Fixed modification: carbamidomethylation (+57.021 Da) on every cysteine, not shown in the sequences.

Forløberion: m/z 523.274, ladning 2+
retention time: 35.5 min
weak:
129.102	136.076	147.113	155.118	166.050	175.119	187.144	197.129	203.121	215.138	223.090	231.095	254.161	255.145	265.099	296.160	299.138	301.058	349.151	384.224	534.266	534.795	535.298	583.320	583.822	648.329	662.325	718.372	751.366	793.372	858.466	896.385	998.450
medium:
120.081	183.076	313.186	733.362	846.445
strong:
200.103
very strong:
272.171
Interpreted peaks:
Imm-F	120.081
y1+	175.119
b2-NH3+	183.076
b2+	200.103
y2-H2O+	254.161
y2-NH3+	255.145
y2+	272.171
b3-NH3+	296.160
b3+	313.186
b4+	384.224
y4+	534.266
y5+	662.325
y6+	733.362
y7+	846.445
Best candidate: AQLAQFDPR (99%)
PTMs: none; Neutral mass: 1044.533 Da; Order not fixed by the main ion series: A1-Q2, F6-D7

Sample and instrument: The sample was obtained from Homo sapiens. Which fragmentation method? HCD.